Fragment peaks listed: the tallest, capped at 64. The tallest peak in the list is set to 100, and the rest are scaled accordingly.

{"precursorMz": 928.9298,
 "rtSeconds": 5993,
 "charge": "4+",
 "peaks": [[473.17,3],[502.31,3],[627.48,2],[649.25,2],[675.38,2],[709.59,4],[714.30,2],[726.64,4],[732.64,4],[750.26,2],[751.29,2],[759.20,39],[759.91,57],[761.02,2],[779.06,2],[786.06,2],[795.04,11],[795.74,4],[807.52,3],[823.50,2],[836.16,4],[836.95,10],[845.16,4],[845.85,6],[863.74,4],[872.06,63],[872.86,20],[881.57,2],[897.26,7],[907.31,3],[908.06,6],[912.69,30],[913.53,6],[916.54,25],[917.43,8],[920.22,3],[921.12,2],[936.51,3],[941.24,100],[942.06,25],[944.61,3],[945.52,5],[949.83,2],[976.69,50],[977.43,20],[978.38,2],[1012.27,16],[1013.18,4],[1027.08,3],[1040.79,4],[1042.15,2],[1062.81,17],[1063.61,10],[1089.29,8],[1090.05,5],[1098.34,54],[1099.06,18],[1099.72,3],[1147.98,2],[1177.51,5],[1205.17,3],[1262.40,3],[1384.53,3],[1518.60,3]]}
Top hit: [+229.1629]-GSQFGC[+57.0215]C[+57.0215]YDN[+0.9840]VATAAGPLGEGC[+57.0215]VGQPSHAYPVR
Certainty: 0.30
Not ruled out: [+229.1629]-GSQFGC[+57.0215]C[+57.0215]YDNVATAAGPLGEGC[+57.0215]VGQPSHAYPVR as its M+1 isotope (0.10)
Ion assignments for the leading candidate: 941.24 = y18++; 1098.34 = y22++; 976.69 = y19++; 912.69 = y17++; 1062.81 = y21++; 1012.27 = y20++; 945.52 = b16++; 502.31 = b3; 1518.60 = b11; 1205.17 = y24++; 649.25 = b4

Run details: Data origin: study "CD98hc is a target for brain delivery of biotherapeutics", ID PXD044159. Species: Homo sapiens. The proteins had been digested by trypsin. Peptides were fragmented with CID and the spectra were recorded on Orbitrap Fusion. Expect fragment mass errors of up to 0.5 m/z.